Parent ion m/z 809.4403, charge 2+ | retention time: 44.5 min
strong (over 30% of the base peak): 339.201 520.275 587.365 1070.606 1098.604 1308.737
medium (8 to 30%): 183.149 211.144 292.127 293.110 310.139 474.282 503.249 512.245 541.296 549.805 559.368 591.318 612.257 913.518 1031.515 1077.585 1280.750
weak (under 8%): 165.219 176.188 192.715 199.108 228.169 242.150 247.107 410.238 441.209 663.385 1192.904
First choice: RFGLLPTQNAPLQY
Conf.: very likely, 90%
Mods: none
Formula: C75H116N20O20
Calculated monoisotopic mass: 1616.8675 Da
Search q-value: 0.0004
Measured neutral mass: 1616.866 Da
Identified fragments:
b10	1098.604
a10	1070.606
b5	587.365
b12	1308.737
y4	520.275
internal PLQ	339.201
y2-H2O	292.127
b10++	549.805
a5	559.368
y2-NH3	293.110
y2	310.139
a12	1280.750
internal LP	211.144
internal PTQNA	512.245
y9	1031.515
internal LP-CO	183.149
b8	913.518
y4-NH3	503.249
y5	591.318
b10-NH3++	541.296
b4	474.282
internal PTQN	441.209
internal APLQ	410.238
internal PT	199.108
internal LQ	242.150

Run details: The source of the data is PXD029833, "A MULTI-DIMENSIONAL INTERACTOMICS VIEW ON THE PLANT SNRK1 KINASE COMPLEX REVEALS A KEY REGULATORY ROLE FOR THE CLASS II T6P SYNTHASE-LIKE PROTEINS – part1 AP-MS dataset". Species sampled: Arabidopsis thaliana. Protease: trypsin.